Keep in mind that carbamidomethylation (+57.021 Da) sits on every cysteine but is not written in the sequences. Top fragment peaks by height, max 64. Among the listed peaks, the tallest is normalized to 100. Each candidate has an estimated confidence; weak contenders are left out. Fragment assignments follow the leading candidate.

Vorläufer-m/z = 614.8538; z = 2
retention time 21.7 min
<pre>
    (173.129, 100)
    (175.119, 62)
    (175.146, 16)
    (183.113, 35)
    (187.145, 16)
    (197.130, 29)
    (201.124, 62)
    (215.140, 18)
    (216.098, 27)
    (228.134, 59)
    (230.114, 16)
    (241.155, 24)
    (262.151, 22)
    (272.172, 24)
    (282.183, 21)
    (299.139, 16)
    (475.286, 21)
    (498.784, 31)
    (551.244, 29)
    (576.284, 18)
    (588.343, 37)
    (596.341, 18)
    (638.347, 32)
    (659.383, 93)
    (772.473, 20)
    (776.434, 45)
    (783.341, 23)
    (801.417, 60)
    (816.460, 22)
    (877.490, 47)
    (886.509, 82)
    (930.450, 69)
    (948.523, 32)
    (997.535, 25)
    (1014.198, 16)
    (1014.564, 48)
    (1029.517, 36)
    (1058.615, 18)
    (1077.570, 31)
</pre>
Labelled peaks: 175.119 -> y(1) +R, 588.343 -> y(5), 659.383 -> y(6) +A, 772.473 -> y(7) +L, 886.509 -> y(8) +N, 1014.564 -> y(9) +Q, 215.140 -> b(2) +LT, 997.535 -> y(9)-NH3, 498.784 -> y(9)-H2O^2+, 197.130 -> b(2)-H2O, 187.145 -> a(2)
Candidate sequences:
1) LTQNLAQLTAR	near certain, 99%
PTMs: none; Chemical formula: C52H93N17O17; Error: -0.4 ppm; Bond coverage: 6 of 10

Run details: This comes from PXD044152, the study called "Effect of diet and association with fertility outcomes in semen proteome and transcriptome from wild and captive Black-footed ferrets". Sample organism: Mustela nigripes. The sample was digested using trypsin.